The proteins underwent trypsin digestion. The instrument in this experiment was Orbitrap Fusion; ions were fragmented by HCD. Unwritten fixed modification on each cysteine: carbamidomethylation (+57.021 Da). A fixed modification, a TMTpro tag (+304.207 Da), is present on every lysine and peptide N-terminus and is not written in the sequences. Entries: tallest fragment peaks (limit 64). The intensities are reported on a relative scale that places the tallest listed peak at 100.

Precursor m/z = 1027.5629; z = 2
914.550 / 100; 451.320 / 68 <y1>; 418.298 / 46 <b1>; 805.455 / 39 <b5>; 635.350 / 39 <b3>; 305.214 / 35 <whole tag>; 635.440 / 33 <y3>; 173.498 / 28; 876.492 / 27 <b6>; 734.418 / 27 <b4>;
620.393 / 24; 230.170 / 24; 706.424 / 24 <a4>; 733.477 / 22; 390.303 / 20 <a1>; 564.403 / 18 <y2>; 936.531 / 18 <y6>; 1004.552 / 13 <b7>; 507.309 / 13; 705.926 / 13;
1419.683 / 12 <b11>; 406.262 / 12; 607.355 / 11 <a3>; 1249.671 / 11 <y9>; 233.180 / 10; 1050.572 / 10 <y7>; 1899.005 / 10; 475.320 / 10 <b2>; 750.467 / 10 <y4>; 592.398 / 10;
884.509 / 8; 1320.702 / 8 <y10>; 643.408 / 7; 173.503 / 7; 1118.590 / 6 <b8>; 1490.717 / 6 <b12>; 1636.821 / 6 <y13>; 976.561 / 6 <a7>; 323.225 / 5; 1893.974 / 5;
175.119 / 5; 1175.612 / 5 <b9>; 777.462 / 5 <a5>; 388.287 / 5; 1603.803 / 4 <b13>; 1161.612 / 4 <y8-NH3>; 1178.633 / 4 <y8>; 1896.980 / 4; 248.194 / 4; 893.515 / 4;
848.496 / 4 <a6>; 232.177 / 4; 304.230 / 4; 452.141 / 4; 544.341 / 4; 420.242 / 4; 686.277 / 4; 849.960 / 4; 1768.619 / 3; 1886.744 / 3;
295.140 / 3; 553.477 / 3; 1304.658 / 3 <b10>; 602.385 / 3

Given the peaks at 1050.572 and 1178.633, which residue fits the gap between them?
A difference of 128.061 is observed; it matches glutamine (Q), residue mass 128.059.

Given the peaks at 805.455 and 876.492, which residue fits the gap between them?
Here the gap is 71.037, a match for alanine (A) with its residue mass of 71.037.

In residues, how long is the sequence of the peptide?
14 amino acid residues.

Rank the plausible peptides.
{"LGCVAAQNGEDAIK": "99%"}

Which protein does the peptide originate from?
Protein kinase C epsilon type (Prkce, P09216), residues 650 to 663.

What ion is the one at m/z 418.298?
m/z 418.298, ion b1, the first residue (L), charge 1+.

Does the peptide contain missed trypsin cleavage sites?
Count: 0.